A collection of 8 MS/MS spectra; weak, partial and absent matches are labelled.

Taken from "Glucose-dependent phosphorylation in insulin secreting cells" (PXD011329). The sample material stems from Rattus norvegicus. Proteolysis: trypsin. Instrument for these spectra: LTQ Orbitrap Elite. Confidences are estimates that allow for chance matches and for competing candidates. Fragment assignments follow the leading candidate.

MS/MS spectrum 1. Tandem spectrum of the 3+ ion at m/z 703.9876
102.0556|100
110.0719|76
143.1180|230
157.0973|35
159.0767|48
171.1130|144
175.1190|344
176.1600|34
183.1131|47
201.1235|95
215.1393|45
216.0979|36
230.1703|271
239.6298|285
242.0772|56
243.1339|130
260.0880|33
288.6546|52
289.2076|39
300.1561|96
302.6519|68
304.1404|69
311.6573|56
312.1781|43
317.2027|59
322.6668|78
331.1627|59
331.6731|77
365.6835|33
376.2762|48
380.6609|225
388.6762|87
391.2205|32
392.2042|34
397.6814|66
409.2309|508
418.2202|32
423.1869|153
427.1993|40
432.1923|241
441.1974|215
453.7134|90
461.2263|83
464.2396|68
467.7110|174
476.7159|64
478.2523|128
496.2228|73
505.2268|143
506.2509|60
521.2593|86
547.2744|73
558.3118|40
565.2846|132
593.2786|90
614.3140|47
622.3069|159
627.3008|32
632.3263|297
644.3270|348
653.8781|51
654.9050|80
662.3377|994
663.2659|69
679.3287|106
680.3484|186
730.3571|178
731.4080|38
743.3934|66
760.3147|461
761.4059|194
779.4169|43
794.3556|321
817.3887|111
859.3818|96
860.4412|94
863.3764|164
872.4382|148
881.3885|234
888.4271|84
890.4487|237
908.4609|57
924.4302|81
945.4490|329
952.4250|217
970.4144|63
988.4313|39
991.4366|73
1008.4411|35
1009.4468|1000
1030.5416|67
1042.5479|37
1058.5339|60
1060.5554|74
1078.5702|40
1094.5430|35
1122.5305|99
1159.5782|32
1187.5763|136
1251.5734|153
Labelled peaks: 102.0556 -> immonium E; 110.0719 -> immonium H; 143.1180 -> internal-GL-CO; 159.0767 -> internal-GT; 171.1130 -> internal-GL; 175.1190 -> y1; 215.1393 -> internal-LE-CO; 216.0979 -> internal-GTG; 230.1703 -> cleaved tag; 239.6298 -> y4-H3PO4^2; 242.0772 -> internal-GDS-H2O; 243.1339 -> internal-LE; 260.0880 -> internal-GDS; 289.2076 -> a1; 300.1561 -> internal-GLE; 312.1781 -> y2; 317.2027 -> b1; 331.6731 -> y6-H3PO4^2; 380.6609 -> y6^2; 391.2205 -> y3-H2O; 392.2042 -> y3-NH3; 409.2309 -> y3; 464.2396 -> b2; 478.2523 -> y4-H3PO4; 521.2593 -> b3; 558.3118 -> b4-CH4SO; 565.2846 -> y5-H3PO4; 622.3069 -> b4; 662.3377 -> y6-H3PO4; 663.2659 -> y5; 679.3287 -> b5; 730.3571 -> b6-CH4SO; 760.3147 -> y6; 761.4059 -> y7-H3PO4; 794.3556 -> b6; 817.3887 -> b7-CH4SO; 859.3818 -> y7; 863.3764 -> b7-H2O; 881.3885 -> b7; 888.4271 -> b8-CH4SO; 890.4487 -> y8-H3PO4; 924.4302 -> a8; 945.4490 -> b9-CH4SO; 952.4250 -> b8; 970.4144 -> y8-H2O; 988.4313 -> y8; 991.4366 -> b9-H2O; 1009.4468 -> b9; 1058.5339 -> b10-CH4SO; 1060.5554 -> y10-H3PO4; 1094.5430 -> a10; 1122.5305 -> b10; 1187.5763 -> b11-CH4SO; 1251.5734 -> b11
Putative peptide: [TMT6plex]-SM[Oxidation]GTGDSAGLEVPSS[Phospho]PHR 0.99
Monoisotopic mass: 2108.9401 Da
Cleavages seen: 16 of 17

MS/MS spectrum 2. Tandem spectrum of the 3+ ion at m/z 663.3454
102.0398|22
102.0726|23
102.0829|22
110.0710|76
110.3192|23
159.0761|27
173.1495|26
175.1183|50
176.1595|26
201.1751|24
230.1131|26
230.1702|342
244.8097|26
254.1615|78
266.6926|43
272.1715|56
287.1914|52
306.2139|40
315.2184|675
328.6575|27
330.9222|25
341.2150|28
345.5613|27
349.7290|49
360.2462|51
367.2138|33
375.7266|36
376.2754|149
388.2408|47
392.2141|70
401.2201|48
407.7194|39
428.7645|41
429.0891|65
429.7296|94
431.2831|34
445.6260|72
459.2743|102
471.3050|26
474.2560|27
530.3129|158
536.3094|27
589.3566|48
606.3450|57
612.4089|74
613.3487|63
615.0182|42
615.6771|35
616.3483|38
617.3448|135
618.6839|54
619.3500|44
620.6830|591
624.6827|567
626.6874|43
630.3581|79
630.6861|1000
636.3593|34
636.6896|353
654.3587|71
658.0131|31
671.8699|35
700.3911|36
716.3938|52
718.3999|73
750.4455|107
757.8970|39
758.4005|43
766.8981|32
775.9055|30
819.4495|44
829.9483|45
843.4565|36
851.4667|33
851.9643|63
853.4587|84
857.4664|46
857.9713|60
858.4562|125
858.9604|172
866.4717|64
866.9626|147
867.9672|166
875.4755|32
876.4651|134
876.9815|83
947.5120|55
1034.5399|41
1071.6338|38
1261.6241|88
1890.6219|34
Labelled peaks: 230.1131 -> internal-AAS; 230.1702 -> cleaved tag; 266.6926 -> y2^2; 287.1914 -> b1; 315.2184 -> y3^2; 349.7290 -> y4-H3PO4^2; 360.2462 -> a2; 376.2754 -> y1; 388.2408 -> b2; 428.7645 -> y6-H3PO4^2; 431.2831 -> a3; 459.2743 -> b3; 530.3129 -> b4; 536.3094 -> y9-H3PO4^2; 612.4089 -> y3-NH3; 617.3448 -> b5; 630.6861 -> parent-H3PO4^3; 700.3911 -> b6-H2O; 716.3938 -> y13-H3PO4^2; 718.3999 -> b6; 757.8970 -> b15-H3PO4^2; 758.4005 -> b15-H3PO4^2+i; 819.4495 -> b7; 858.4562 -> b8-H2O; 876.4651 -> b8; 947.5120 -> b9; 1034.5399 -> b10; 1261.6241 -> b13-H3PO4
Putative peptide: [TMT6plex]-GTAASTTGASASS[Phospho]PRK[TMT6plex] 0.98
Monoisotopic mass: 1987.0141 Da
Cleavages seen: 13 of 15

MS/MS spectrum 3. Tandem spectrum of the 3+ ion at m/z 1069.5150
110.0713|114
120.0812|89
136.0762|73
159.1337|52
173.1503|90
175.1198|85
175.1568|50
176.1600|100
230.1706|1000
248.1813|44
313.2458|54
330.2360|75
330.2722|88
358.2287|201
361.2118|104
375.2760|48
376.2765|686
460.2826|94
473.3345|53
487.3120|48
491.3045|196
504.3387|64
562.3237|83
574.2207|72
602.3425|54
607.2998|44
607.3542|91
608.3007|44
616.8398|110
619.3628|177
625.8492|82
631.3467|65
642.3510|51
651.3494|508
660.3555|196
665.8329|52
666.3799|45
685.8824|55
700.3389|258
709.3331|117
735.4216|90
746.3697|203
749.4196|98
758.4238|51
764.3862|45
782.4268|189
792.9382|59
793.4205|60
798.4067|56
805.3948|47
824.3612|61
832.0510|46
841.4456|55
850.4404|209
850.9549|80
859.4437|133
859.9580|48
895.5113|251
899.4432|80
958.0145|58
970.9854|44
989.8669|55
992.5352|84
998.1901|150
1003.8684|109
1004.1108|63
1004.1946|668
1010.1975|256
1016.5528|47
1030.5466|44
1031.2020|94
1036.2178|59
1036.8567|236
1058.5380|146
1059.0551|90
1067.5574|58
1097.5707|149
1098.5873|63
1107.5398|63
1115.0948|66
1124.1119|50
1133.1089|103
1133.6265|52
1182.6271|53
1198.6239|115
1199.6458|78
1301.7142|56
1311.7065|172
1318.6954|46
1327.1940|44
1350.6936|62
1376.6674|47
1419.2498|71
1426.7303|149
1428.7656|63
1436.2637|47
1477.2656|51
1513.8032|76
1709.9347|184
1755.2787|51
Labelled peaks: 120.0812 -> immonium F; 136.0762 -> immonium Y; 230.1706 -> cleaved tag; 330.2360 -> a1; 358.2287 -> b1; 376.2765 -> y1; 491.3045 -> y2; 562.3237 -> b3; 602.3425 -> y3-NH3; 616.8398 -> b7-H3PO4^2; 619.3628 -> y3; 631.3467 -> b4-H3PO4; 665.8329 -> b7^2; 700.3389 -> b8-H3PO4^2; 746.3697 -> b5-H3PO4; 782.4268 -> y4; 798.4067 -> b10-H3PO4^2; 895.5113 -> y5; 992.5352 -> y6-H2O; 1036.8567 -> parent-H3PO4^3; 1097.5707 -> y7; 1133.1089 -> y16-H3PO4^2; 1198.6239 -> y8; 1311.7065 -> y9; 1426.7303 -> y10
Putative peptide: [TMT6plex]-QGFS[Phospho]DK[TMT6plex]ES[Phospho]PVSDLTSDLYQDK[TMT6plex] 0.65; [TMT6plex]-QGFS[Phospho]DK[TMT6plex]ESPVS[Phospho]DLTSDLYQDK[TMT6plex] 0.30
Same sequence; the site is what is uncertain.

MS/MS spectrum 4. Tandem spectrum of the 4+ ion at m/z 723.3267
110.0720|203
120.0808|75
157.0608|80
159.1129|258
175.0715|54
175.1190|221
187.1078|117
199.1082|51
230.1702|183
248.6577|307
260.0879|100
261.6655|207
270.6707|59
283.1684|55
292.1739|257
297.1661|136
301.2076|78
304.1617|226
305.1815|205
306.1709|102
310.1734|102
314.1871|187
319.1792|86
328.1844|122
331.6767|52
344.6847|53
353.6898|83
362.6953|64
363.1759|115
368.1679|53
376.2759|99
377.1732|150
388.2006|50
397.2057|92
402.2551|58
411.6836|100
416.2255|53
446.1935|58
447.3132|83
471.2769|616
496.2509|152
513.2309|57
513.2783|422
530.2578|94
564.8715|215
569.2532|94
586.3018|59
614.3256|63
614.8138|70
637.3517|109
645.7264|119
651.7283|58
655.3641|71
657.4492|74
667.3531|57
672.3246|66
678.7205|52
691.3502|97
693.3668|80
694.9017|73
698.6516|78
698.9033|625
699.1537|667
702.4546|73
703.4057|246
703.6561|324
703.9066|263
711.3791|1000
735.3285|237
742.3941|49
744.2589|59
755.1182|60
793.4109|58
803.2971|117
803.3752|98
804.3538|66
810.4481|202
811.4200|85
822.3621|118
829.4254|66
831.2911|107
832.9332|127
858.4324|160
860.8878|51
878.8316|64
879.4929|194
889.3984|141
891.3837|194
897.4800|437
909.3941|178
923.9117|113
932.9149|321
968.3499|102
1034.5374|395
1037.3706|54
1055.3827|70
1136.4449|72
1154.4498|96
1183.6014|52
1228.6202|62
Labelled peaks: 110.0720 -> immonium H; 120.0808 -> immonium F; 175.1190 -> y1; 230.1702 -> cleaved tag; 260.0879 -> internal-SGD; 301.2076 -> b1; 402.2551 -> b2; 416.2255 -> y4; 471.2769 -> b3-H3PO4; 496.2509 -> y5-NH3; 513.2783 -> y5; 569.2532 -> b3; 586.3018 -> y11^2; 614.3256 -> y6; 614.8138 -> y12^2; 655.3641 -> b5-H3PO4; 672.3246 -> y13^2; 693.3668 -> y7-H2O; 711.3791 -> y7; 735.3285 -> b5-H2O; 742.3941 -> b6-H3PO4; 803.3752 -> y15^2; 810.4481 -> y8; 822.3621 -> b6-H2O; 829.4254 -> b7-H3PO4; 860.8878 -> y16^2; 889.3984 -> y17^2; 897.4800 -> y9; 909.3941 -> b7-H2O; 923.9117 -> y18-H2O^2; 932.9149 -> y18^2; 1034.5374 -> y10; 1228.6202 -> y12
Putative peptide: [TMT6plex]-ATS[Phospho]PSSSVSGDFDDGHHSVPTPGPSR 0.98
Monoisotopic mass: 2889.2769 Da
Cleavages seen: 18 of 25

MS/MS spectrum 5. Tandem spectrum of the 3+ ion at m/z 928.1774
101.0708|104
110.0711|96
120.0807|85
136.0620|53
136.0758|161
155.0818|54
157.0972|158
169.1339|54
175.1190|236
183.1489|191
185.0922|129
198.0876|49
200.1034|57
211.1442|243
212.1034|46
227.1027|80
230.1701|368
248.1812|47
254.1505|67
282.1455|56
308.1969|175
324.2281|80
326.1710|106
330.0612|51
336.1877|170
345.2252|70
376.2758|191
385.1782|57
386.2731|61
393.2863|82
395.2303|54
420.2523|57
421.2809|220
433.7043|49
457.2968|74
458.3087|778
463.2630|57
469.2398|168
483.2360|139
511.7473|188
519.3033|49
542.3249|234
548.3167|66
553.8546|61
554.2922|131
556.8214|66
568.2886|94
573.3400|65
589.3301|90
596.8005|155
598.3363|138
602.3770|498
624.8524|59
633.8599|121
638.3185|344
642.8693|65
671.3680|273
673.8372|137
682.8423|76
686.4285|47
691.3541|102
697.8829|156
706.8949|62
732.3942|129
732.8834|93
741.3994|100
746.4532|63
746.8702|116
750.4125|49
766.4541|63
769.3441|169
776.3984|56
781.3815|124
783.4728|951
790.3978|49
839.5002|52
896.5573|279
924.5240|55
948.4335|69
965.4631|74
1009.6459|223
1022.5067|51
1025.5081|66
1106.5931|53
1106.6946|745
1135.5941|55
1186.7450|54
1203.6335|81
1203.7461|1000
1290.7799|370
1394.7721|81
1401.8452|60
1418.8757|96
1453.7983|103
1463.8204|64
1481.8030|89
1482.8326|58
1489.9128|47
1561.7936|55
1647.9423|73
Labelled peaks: 101.0708 -> immonium Q; 157.0972 -> internal-VG; 175.1190 -> y1; 183.1489 -> internal-PL-CO; 185.0922 -> internal-SP; 200.1034 -> internal-AQ; 211.1442 -> internal-PL; 227.1027 -> internal-EP; 230.1701 -> cleaved tag; 254.1505 -> internal-PVG; 282.1455 -> internal-SPP; 308.1969 -> internal-PPL; 324.2281 -> internal-PLL; 326.1710 -> internal-EPV; 336.1877 -> b4-H3PO4^2; 345.2252 -> y3; 385.1782 -> b4^2; 386.2731 -> b1; 395.2303 -> internal-SPPL; 421.2809 -> internal-PPLL; 433.7043 -> b5^2; 458.3087 -> y4; 483.2360 -> b6^2; 511.7473 -> b7^2; 519.3033 -> b8-H3PO4^2; 542.3249 -> b3-H3PO4; 553.8546 -> y10^2; 568.2886 -> b8^2; 573.3400 -> y5; 596.8005 -> b9^2; 598.3363 -> b10-H3PO4^2; 602.3770 -> y11^2; 633.8599 -> b11-H3PO4^2; 638.3185 -> b10-H2O^2; 671.3680 -> b4-H3PO4; 673.8372 -> b11-H2O^2; 682.8423 -> b11^2; 697.8829 -> b12-H3PO4^2; 741.3994 -> b13-H3PO4^2; 746.8702 -> b12^2; 766.4541 -> y7-NH3; 769.3441 -> b4; 781.3815 -> b13-H2O^2; 783.4728 -> y7; 896.5573 -> y8; 948.4335 -> b6-NH3; 965.4631 -> b6; 1009.6459 -> y9; 1106.6946 -> y10; 1203.7461 -> y11; 1290.7799 -> y12; 1394.7721 -> b12-H3PO4; 1481.8030 -> b13-H3PO4; 1647.9423 -> y16
Putative peptide: [TMT6plex]-RSS[Phospho]EPVGLGTAQSPPLLPLDLGIR 0.50; [TMT6plex]-RS[Phospho]SEPVGLGTAQSPPLLPLDLGIR 0.50
Same sequence; the site is what is uncertain.

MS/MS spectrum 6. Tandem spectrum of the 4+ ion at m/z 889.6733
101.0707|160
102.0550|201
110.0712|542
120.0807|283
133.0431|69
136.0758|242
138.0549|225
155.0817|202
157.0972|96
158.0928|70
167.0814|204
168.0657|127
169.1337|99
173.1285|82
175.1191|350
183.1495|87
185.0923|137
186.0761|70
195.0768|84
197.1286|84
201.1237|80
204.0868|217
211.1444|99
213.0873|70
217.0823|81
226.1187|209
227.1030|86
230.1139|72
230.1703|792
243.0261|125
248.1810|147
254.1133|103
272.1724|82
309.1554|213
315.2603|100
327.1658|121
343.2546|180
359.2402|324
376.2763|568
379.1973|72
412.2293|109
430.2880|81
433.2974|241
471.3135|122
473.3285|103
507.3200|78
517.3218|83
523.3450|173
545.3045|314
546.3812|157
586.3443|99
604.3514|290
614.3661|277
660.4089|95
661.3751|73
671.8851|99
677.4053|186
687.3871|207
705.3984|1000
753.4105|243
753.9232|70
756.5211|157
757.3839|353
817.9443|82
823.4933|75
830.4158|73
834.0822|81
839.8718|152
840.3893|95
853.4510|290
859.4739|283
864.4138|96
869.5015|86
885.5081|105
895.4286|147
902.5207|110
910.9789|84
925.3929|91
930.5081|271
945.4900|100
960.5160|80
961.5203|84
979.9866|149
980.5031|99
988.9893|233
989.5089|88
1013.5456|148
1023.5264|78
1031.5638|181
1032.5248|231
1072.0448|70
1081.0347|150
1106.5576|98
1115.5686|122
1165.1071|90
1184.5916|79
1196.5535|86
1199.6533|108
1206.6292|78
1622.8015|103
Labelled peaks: 102.0550 -> immonium E; 136.0758 -> immonium Y; 155.0817 -> internal-PG; 157.0972 -> internal-PS-CO; 158.0928 -> y1-NH3; 167.0814 -> internal-PS-H2O; 173.1285 -> internal-TV-CO; 175.1191 -> y1; 183.1495 -> internal-LP-CO; 185.0923 -> internal-PS; 201.1237 -> internal-TV; 211.1444 -> internal-LP; 213.0873 -> internal-PD; 226.1187 -> internal-PGA; 230.1139 -> internal-GAT; 230.1703 -> cleaved tag; 315.2603 -> a1; 327.1658 -> internal-TPGA; 343.2546 -> b1; 359.2402 -> y3; 379.1973 -> y7^2; 430.2880 -> b2; 517.3218 -> b3; 545.3045 -> y5; 586.3443 -> b4-H2O; 604.3514 -> b4; 614.3661 -> y9^2; 671.8851 -> y10^2; 677.4053 -> a5; 687.3871 -> b5-H2O; 705.3984 -> b5; 753.4105 -> y11^2; 757.3839 -> y7; 853.4510 -> y13^2; 859.4739 -> b7; 902.5207 -> a8; 930.5081 -> b8; 988.9893 -> y16-H3PO4^2; 1013.5456 -> b9-H2O; 1031.5638 -> b9; 1081.0347 -> y18-H3PO4^2; 1199.6533 -> b11-H3PO4
Putative peptide: [TMT6plex]-LSSSTPGATVS[Phospho]PSSS[Phospho]DAEYDK[TMT6plex]LPDADLAR 0.65; [TMT6plex]-LSSSTPGATVS[Phospho]PSS[Phospho]SDAEYDK[TMT6plex]LPDADLAR 0.25; [TMT6plex]-LSSSTPGATVS[Phospho]PS[Phospho]SSDAEYDK[TMT6plex]LPDADLAR 0.05
Same sequence; the site is what is uncertain.

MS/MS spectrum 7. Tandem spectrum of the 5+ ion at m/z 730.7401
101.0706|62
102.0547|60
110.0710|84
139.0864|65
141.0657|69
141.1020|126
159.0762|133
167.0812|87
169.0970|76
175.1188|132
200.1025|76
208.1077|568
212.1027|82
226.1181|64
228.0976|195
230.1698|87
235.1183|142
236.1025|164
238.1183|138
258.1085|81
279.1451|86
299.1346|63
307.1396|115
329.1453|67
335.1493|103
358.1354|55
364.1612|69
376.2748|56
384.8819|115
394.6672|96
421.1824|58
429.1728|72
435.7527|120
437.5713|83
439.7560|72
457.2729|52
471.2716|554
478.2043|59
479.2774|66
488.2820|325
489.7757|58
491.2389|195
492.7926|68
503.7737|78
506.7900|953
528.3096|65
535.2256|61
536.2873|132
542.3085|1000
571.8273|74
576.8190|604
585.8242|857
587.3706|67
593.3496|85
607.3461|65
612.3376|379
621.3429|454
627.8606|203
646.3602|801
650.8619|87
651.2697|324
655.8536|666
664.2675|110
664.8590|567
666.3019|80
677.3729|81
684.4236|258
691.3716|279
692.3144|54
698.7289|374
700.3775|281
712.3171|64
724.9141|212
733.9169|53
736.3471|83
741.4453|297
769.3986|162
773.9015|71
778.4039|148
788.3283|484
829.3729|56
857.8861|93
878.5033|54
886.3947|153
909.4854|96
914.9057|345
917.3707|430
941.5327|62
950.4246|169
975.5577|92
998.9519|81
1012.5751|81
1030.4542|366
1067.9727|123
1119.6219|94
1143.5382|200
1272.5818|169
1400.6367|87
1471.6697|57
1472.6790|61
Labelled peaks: 101.0706 -> immonium Q; 102.0547 -> immonium E; 110.0710 -> immonium H; 141.0657 -> internal-AS-H2O; 141.1020 -> internal-PA-CO; 159.0762 -> internal-AS; 169.0970 -> internal-PA; 175.1188 -> y1; 200.1025 -> internal-AQ; 226.1181 -> internal-PAG; 230.1698 -> cleaved tag; 258.1085 -> internal-QE; 329.1453 -> internal-EAQ; 335.1493 -> y2; 394.6672 -> y6^2; 435.7527 -> b7^2; 471.2716 -> b8^2; 491.2389 -> y4; 506.7900 -> b9^2; 542.3085 -> b10^2; 576.8190 -> b11-H2O^2; 585.8242 -> b11^2; 612.3376 -> b12-H2O^2; 621.3429 -> b12^2; 651.2697 -> y5; 655.8536 -> b13-H2O^2; 664.8590 -> b13^2; 666.3019 -> y19^3; 691.3716 -> b14-H2O^2; 692.3144 -> y11-NH3^2; 700.3775 -> b14^2; 736.3471 -> y12^2; 778.4039 -> b16-H3PO4^2; 788.3283 -> y6; 829.3729 -> y14^2; 857.8861 -> y15^2; 886.3947 -> y16^2; 914.9057 -> y17^2; 917.3707 -> y7; 941.5327 -> b8; 950.4246 -> y18^2; 998.9519 -> y19^2; 1012.5751 -> b9; 1030.4542 -> y8; 1143.5382 -> y9; 1272.5818 -> y10; 1400.6367 -> y11; 1471.6697 -> y12; 1472.6790 -> y12+i
Putative peptide: [TMT6plex]-RPAASSAAAASASASS[Phospho]PAGGGGEAQELLEHC[Carbamidomethyl]GVC[Carbamidomethyl]R 0.80; [TMT6plex]-RPAASSAAAASASAS[Phospho]SPAGGGGEAQELLEHC[Carbamidomethyl]GVC[Carbamidomethyl]R 0.10; [TMT6plex]-RPAASSAAAASAS[Phospho]ASSPAGGGGEAQELLEHC[Carbamidomethyl]GVC[Carbamidomethyl]R 0.05
Same sequence; the site is what is uncertain.

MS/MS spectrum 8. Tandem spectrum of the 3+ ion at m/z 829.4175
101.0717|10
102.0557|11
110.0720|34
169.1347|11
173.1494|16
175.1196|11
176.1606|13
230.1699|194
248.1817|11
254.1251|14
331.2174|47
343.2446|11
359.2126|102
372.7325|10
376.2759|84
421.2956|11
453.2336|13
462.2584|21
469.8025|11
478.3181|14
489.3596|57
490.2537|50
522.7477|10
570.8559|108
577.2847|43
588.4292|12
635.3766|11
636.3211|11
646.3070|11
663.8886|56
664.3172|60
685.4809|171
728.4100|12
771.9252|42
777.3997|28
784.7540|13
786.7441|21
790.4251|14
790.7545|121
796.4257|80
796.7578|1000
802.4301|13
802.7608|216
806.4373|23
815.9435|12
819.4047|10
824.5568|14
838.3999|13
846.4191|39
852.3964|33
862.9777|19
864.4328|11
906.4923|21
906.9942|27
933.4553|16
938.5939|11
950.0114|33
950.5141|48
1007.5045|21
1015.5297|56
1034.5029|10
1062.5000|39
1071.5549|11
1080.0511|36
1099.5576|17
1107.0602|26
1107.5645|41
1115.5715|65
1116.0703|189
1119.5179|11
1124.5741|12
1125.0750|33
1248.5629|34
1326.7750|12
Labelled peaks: 101.0717 -> immonium Q; 102.0557 -> immonium E; 230.1699 -> cleaved tag; 331.2174 -> a1; 343.2446 -> y4^2; 359.2126 -> b1; 376.2759 -> y1; 421.2956 -> y5^2; 462.2584 -> a2; 469.8025 -> y6-NH3^2; 478.3181 -> y6^2; 489.3596 -> y2; 490.2537 -> b2; 570.8559 -> y8^2; 577.2847 -> b3; 588.4292 -> y3; 635.3766 -> y9^2; 636.3211 -> a4; 646.3070 -> b4-H2O; 663.8886 -> y10^2; 664.3172 -> b4; 685.4809 -> y4; 728.4100 -> y11^2; 771.9252 -> y12^2; 777.3997 -> b5; 796.7578 -> parent-H3PO4^3; 806.4373 -> y13-H3PO4^2; 824.5568 -> y5-NH3; 846.4191 -> b6-H3PO4; 852.3964 -> b14-H3PO4^2; 862.9777 -> y14-H3PO4^2; 906.4923 -> y15-H3PO4^2; 906.9942 -> y15-H3PO4^2+i; 933.4553 -> b7-H3PO4; 938.5939 -> y6-NH3; 950.0114 -> y16-H3PO4^2; 950.5141 -> y16-H3PO4^2+i; 1015.5297 -> y17-H3PO4^2; 1062.5000 -> b8-H3PO4; 1119.5179 -> b9-H3PO4; 1248.5629 -> b10-H3PO4; 1326.7750 -> y10
Putative peptide: [TMT6plex]-EMSSLS[Phospho]SEGEGQNRPVLK[TMT6plex] 0.65; [TMT6plex]-EMSSLSS[Phospho]EGEGQNRPVLK[TMT6plex] 0.35
Same sequence; the site is what is uncertain.